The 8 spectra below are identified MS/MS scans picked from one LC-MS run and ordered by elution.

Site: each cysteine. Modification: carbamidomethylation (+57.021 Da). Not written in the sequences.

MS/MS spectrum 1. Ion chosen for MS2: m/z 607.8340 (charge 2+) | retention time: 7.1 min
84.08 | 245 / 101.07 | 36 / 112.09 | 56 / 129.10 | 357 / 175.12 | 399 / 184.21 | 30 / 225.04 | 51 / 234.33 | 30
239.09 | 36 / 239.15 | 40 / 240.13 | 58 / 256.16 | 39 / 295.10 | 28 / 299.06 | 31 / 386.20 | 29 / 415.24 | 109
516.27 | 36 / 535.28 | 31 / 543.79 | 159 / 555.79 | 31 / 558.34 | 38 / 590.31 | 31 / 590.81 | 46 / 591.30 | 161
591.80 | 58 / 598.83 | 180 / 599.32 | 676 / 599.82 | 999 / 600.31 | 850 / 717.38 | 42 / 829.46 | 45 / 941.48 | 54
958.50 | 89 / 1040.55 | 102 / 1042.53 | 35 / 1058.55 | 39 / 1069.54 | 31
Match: KQEAAEINRR
Reliability: almost certain
Chemical formula: C49H87N19O17
Calculated monoisotopic mass: 1213.6527 Da
Backbone bonds with an ion: 5 of 9
Fragment ions:
  84.08 immonium K-NH3
  101.07 immonium Q
  112.09 immonium R-NH3
  175.12 y1+
  239.15 b2-H2O+
  240.13 b2-NH3+
  386.20 b3+
  415.24 y7++
  535.28 y9-NH3++
  543.79 y9++
  558.34 y4+
  598.83 precursor-H2O++
  599.32 precursor-NH3++
  829.46 y7+
  941.48 y8-NH3+
  958.50 y8+
  1040.55 b9+
  1069.54 y9-NH3+

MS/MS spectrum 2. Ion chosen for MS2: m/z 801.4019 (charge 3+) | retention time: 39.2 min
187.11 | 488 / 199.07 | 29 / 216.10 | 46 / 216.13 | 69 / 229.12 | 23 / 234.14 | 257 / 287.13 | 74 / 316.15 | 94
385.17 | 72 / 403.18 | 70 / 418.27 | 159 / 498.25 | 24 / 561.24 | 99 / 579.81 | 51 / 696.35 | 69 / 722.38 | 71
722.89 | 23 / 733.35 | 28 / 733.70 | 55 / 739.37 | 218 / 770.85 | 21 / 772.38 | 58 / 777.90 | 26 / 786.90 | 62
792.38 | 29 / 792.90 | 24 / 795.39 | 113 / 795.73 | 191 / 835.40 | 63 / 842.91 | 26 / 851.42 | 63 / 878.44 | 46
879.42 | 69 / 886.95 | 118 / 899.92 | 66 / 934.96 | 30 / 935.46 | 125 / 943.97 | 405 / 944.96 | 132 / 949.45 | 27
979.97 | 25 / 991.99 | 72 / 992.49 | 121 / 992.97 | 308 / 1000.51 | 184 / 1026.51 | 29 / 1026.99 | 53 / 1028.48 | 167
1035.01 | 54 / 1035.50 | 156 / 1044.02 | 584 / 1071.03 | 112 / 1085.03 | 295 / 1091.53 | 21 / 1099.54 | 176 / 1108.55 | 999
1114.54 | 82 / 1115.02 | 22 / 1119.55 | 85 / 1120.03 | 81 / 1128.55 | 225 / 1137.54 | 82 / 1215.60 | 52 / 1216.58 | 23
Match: SVESLNAEEREQQNRVDALSK
Reliability: almost certain
Chemical formula: C97H164N32O39
Calculated monoisotopic mass: 2401.1833 Da
Backbone bonds with an ion: 14 of 20
Fragment ions:
  187.11 b2+
  216.13 y2-H2O+
  229.12 internal VE
  234.14 y2+
  316.15 b3+
  385.17 b4-H2O+
  403.18 b4+
  418.27 y4+
  498.25 b5-H2O+
  579.81 y10++
  696.35 y18+++
  722.38 y12++
  739.37 y19+++
  777.90 y13-H2O++
  786.90 y13++
  795.39 precursor-H2O+++
  795.73 precursor-NH3+++
  842.91 y14-NH3++
  851.42 y14++
  878.44 y15-NH3++
  886.95 y15++
  934.96 y16-H2O++
  935.46 b16++
  943.97 y16++
  991.99 y17-NH3++
  992.49 y17-NH3++ isotope
  992.97 b17++
  1000.51 y17++
  1028.48 b18++
  1035.01 y18-H2O++
  1035.50 y18-NH3++
  1044.02 y18++
  1085.03 b19++
  1099.54 y19-H2O++
  1108.55 y19++
  1119.55 b20-H2O++
  1120.03 b20-NH3++
  1128.55 b20++

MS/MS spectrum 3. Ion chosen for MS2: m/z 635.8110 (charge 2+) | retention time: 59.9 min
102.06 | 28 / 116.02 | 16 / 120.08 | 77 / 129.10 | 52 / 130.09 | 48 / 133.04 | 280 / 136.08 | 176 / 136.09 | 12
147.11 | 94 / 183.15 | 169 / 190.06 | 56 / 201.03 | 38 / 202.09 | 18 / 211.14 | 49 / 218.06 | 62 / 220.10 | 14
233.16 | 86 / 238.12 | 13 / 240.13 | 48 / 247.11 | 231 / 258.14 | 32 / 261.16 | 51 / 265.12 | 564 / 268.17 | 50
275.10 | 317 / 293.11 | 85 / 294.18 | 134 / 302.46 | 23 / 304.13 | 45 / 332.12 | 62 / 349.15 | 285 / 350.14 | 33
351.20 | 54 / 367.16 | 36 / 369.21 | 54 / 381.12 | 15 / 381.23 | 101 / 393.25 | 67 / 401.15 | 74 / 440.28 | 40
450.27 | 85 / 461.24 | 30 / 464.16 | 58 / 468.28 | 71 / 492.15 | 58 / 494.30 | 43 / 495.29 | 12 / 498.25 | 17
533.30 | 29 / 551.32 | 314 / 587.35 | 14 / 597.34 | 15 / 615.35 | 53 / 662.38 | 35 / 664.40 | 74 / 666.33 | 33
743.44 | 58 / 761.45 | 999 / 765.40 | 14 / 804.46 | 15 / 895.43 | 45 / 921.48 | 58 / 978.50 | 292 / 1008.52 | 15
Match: EYGCPIGTVFK
Reliability: almost certain
Chemical formula: C58H87N13O17S
Calculated monoisotopic mass: 1269.6064 Da
Backbone bonds with an ion: 9 of 10
Fragment ions:
  102.06 a1+
  120.08 immonium F
  129.10 y1-H2O+
  130.09 y1-NH3+
  133.04 immonium C(cam)
  136.08 immonium Y
  147.11 y1+
  183.15 internal PI-CO
  190.06 internal GC-CO
  211.14 internal PI
  218.06 internal GC
  240.13 internal GTV-H2O
  258.14 internal GTV
  265.12 a2+
  268.17 internal PIG
  275.10 b2-H2O+
  293.11 b2+
  294.18 y2+
  332.12 b3-H2O+
  369.21 internal PIGT
  381.12 internal YGC
  381.23 y7++
  393.25 y3+
  461.24 y8++
  468.28 internal PIGTV
  492.15 b4-H2O+
  494.30 y4+
  533.30 y5-H2O+
  551.32 y5+
  615.35 internal PIGTVF
  664.40 y6+
  743.44 y7-H2O+
  761.45 y7+
  921.48 y8+
  978.50 y9+

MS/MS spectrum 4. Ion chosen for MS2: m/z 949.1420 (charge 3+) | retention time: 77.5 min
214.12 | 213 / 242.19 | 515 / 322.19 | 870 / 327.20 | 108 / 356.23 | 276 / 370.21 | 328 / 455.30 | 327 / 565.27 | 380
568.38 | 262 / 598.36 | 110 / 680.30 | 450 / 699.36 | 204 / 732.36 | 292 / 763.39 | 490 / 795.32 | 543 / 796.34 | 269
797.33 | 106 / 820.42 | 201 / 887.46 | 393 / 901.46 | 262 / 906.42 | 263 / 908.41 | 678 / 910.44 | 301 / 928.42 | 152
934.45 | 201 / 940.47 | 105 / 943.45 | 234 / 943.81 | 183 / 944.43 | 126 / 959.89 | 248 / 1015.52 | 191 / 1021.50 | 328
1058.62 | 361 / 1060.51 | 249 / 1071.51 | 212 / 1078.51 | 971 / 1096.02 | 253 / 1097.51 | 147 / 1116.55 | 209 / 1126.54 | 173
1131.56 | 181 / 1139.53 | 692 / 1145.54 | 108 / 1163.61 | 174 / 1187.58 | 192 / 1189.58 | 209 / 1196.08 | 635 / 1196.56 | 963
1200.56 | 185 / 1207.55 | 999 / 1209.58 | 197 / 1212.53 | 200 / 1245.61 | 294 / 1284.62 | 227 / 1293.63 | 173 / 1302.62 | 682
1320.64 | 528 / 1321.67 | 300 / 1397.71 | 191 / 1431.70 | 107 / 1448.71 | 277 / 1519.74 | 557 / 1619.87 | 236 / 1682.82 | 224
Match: LKNVLSANADHYAQIEGLLDDQDFR
Reliability: almost certain
Chemical formula: C124H193N35O42
Calculated monoisotopic mass: 2844.4042 Da
Backbone bonds with an ion: 19 of 24
Fragment ions:
  214.12 internal NV
  242.19 b2+
  322.19 y2+
  327.20 internal NVL
  356.23 b3+
  455.30 b4+
  565.27 y4+
  568.38 b5+
  680.30 y5+
  699.36 b13++
  763.39 b14++
  795.32 y6+
  908.41 y7+
  910.44 y15++
  943.45 precursor-NH3+++
  1021.50 y8+
  1060.51 y18++
  1078.51 y9+
  1096.02 y19++
  1139.53 y20++
  1163.61 b11+
  1196.08 y21++
  1207.55 y10+
  1245.61 y22++
  1293.63 y23-H2O++
  1302.62 y23++
  1320.64 y11+
  1397.71 b13+
  1431.70 y12-NH3+
  1448.71 y12+
  1519.74 y13+
  1682.82 y14+

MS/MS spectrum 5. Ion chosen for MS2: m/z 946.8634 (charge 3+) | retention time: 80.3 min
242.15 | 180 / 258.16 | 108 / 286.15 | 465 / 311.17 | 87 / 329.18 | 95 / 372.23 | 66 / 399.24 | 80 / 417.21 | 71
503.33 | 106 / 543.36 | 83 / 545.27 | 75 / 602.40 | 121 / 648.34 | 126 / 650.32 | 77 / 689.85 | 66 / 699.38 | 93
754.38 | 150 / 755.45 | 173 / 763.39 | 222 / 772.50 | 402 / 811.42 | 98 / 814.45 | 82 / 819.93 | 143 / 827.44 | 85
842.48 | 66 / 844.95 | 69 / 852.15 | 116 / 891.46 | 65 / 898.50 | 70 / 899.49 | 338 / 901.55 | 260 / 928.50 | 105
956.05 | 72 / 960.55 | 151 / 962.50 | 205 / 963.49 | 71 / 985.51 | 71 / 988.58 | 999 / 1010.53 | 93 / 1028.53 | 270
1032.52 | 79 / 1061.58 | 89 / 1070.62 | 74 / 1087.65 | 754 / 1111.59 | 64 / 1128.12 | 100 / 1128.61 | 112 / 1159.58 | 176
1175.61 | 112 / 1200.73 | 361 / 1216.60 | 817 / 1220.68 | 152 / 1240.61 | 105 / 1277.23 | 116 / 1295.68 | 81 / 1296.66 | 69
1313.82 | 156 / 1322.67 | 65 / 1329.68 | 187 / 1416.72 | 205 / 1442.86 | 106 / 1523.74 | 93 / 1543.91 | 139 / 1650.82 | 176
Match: VWLGKDQTGPNVTELLVSEGLVTVKR
Reliability: almost certain
Chemical formula: C127H212N34O39
Calculated monoisotopic mass: 2837.5651 Da
Backbone bonds with an ion: 17 of 25
Fragment ions:
  258.16 a2+
  286.15 b2+
  311.17 internal PNV
  399.24 b3+
  503.33 y4+
  602.40 y5+
  648.34 b12++
  689.85 b13-H2O++
  699.38 b6+
  754.38 b14-H2O++
  763.39 b14++
  772.50 y7+
  811.42 b15-NH3++
  819.93 b15++
  827.44 b7+
  901.55 y8+
  928.50 b8+
  956.05 y18++
  985.51 b9+
  988.58 y9+
  1061.58 y20-H2O++
  1070.62 y20++
  1087.65 y10+
  1128.12 y21++
  1200.73 y11+
  1220.68 y23++
  1277.23 y24++
  1295.68 b12+
  1313.82 y12+
  1442.86 y13+
  1543.91 y14+
Probably co-isolated: SIGLSNFNVAQIENIM[+15.9949]K, 2+, precursor 947.49. Ions: y5+ 650.32, y7+ 891.46, y8+ 962.50, y10+ 1175.61, y11+ 1322.67

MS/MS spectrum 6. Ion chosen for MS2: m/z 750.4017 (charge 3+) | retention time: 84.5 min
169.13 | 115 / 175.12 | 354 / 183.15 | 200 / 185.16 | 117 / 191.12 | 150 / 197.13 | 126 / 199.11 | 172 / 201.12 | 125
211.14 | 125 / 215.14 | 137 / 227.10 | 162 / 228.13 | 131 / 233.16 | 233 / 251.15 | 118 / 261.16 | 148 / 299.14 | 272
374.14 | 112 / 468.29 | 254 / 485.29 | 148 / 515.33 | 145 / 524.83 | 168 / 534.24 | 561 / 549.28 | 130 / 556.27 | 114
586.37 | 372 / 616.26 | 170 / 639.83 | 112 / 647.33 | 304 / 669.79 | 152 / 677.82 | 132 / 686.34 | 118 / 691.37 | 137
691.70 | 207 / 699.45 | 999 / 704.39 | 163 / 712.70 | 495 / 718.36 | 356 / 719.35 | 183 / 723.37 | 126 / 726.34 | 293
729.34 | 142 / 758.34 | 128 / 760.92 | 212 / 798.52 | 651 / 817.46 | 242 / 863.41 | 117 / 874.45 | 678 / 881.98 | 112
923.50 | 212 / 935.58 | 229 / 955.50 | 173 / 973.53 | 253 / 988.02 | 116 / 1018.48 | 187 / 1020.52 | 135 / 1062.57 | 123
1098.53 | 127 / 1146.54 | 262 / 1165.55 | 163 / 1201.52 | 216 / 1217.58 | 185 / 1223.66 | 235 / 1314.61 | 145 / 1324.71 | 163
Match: IPEM[+15.9949]ELLEDDLHVLALVQR
Reliability: almost certain
Chemical formula: C99H165N25O32S
Calculated monoisotopic mass: 2248.1773 Da
Backbone bonds with an ion: 14 of 18
Fragment ions:
  175.12 y1+
  183.15 a2+
  211.14 b2+
  374.14 internal PEM[+15.9949]
  468.29 y8++
  515.33 y4+
  524.83 y9++
  586.37 y5+
  616.26 b5+
  699.45 y6+
  704.39 y12++
  712.70 y18+++
  726.34 b12++
  729.34 b6+
  760.92 y13++
  798.52 y7+
  817.46 y14++
  881.98 y15++
  935.58 y8+
  955.50 y16++
  1201.52 b10+
  1314.61 b11+

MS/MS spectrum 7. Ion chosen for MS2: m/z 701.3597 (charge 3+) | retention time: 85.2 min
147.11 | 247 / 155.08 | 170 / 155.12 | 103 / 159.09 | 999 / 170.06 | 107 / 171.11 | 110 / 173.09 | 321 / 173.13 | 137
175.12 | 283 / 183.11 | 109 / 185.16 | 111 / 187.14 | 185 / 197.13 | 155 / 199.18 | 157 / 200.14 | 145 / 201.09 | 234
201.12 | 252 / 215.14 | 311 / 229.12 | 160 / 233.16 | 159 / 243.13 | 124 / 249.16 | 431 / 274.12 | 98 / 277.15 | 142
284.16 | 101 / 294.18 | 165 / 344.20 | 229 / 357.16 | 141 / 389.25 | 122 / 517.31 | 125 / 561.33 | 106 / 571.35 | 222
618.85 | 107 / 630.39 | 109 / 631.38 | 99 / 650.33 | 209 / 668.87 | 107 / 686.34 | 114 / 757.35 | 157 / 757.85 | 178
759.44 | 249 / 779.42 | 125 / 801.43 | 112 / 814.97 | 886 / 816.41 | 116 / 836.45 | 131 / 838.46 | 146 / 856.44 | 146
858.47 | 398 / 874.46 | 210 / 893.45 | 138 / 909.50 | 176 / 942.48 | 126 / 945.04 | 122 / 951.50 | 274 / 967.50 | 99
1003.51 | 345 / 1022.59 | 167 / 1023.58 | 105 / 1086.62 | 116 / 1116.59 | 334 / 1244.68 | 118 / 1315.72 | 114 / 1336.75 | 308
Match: AEWSAELAKIEDEIQTLR
Reliability: highly likely
Chemical formula: C92H148N24O32
Calculated monoisotopic mass: 2101.0691 Da
Backbone bonds with an ion: 13 of 17
Fragment ions:
  159.09 immonium W
  173.09 a2+
  175.12 y1+
  201.09 b2+
  389.25 y3+
  517.31 y4+
  630.39 y5+
  759.44 y6+
  779.42 y13++
  856.44 y7-H2O+
  858.47 y15++
  874.46 y7+
  951.50 y16++
  1003.51 y8+
  1116.59 y9+
  1244.68 y10+
  1315.72 y11+

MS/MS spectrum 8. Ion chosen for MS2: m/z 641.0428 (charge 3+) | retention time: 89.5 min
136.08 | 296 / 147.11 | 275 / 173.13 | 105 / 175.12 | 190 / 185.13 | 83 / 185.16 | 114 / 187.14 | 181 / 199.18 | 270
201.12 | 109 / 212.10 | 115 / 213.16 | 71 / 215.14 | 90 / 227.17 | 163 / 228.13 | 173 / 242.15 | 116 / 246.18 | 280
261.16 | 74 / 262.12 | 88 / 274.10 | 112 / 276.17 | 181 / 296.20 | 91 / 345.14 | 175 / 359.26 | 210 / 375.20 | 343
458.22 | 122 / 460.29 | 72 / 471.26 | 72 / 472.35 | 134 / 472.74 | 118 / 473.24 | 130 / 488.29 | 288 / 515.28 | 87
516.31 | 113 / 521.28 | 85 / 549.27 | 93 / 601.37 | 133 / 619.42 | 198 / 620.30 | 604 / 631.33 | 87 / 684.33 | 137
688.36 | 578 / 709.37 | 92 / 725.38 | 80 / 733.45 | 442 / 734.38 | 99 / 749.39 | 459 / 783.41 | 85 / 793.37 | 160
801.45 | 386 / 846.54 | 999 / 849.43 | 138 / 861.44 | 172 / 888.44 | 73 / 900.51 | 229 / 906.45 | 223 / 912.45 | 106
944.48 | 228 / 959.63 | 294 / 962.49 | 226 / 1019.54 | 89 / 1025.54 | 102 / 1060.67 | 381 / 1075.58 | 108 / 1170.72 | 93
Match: FKSDAALQTILNFLIVK
Reliability: almost certain
Chemical formula: C91H149N21O24
Calculated monoisotopic mass: 1920.1084 Da
Backbone bonds with an ion: 12 of 16
Fragment ions:
  147.11 y1+
  185.13 internal AL
  185.16 internal IV-CO
  187.14 internal TI-CO
  199.18 internal IL-CO
  213.16 internal IV
  215.14 internal TI
  227.17 internal IL
  228.13 internal LN
  242.15 internal LQ
  246.18 y2+
  261.16 internal FL
  262.12 internal NF
  274.10 internal SDA
  276.17 b2+
  345.14 internal SDAA
  359.26 y3+
  375.20 internal LNF
  472.35 y4+
  472.74 b9-H2O++
  473.24 b9-NH3++
  488.29 internal ILNF
  549.27 b5+
  619.42 y5+
  620.30 b6+
  733.45 y6+
  846.54 y7+
  861.44 b8+
  944.48 b9-H2O+
  959.63 y8+
  962.49 b9+
  1060.67 y9+
  1075.58 b10+
  1170.72 y10-H2O+

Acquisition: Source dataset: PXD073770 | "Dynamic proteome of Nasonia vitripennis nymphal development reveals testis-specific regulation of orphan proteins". The material is from Nasonia vitripennis. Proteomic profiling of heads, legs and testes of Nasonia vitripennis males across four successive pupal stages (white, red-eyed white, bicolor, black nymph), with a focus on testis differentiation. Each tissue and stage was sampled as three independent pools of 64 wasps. Protein digestion was performed with trypsin. Measurements were performed with Q Exactive HF as the instrument.